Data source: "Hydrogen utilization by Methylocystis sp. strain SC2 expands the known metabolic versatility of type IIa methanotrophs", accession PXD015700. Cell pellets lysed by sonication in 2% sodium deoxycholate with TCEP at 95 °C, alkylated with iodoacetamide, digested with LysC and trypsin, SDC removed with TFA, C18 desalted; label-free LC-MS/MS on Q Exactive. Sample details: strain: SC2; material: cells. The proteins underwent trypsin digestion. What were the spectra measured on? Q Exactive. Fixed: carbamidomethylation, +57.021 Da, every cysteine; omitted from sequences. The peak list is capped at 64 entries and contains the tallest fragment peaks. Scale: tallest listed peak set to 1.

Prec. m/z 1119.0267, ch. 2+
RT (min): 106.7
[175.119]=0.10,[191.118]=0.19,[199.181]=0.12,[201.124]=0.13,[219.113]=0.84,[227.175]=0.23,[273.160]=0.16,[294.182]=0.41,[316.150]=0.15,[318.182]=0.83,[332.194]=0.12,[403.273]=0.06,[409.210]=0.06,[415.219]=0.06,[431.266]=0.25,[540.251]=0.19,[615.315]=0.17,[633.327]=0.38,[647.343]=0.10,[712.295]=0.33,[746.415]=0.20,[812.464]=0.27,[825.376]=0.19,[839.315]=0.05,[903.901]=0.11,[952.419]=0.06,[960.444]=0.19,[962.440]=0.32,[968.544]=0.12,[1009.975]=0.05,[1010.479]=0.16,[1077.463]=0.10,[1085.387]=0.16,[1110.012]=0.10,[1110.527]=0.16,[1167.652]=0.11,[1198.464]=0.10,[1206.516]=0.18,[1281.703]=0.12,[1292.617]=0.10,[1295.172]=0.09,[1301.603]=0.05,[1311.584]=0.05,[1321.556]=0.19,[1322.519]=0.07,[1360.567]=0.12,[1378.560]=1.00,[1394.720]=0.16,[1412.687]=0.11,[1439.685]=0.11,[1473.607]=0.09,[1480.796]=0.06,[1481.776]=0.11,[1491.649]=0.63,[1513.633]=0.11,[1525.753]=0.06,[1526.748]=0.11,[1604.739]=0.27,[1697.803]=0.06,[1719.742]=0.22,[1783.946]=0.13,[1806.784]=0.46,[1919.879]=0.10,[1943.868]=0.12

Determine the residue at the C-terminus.
Lysine, written K.

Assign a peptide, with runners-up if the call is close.
FAVLSDILGDEDHLGDMDFK
Probability: 99%

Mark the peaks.
294.182 y2, 409.210 y3, 540.251 y4, 712.295 y6, 825.376 y7, 962.440 y8, 1077.463 y9, 1206.516 y10, 1321.556 y11, 1378.560 y12, 1491.649 y13, 1604.739 y14, 1719.742 y15, 1806.784 y16, 903.901 y16++, 1919.879 y17, 960.444 y17++, 1009.975 y18++, 219.113 b2, 318.182 b3, 431.266 b4, 633.327 b6, 746.415 b7, 1412.687 b13, 1525.753 b14, 1697.803 b16, 1943.868 b18, 1360.567 y12-H2O, 615.315 b6-H2O, 191.118 a2, 403.273 a4, 1110.012 parent-H2O++, 1110.527 parent-NH3++, 199.181 internal-IL-CO, 201.124 internal-LS, 227.175 internal-IL, 316.150 internal-LSD, 415.219 internal-VLSD

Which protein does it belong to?
Polyribonucleotide nucleotidyltransferase (pnp, A0A9W6GSX5, Methylocystis echinoides), residues 476 to 495; number of other genes with the same peptide: 1.

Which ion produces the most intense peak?
The annotation at m/z 1378.560 is y12, which stands for the last 12 residues (GDEDHLGDMDFK), charge 1+.

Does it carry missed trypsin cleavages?
None.

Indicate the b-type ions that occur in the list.
b2, b3, b4, b6, b7, b13, b14, b16 and b18.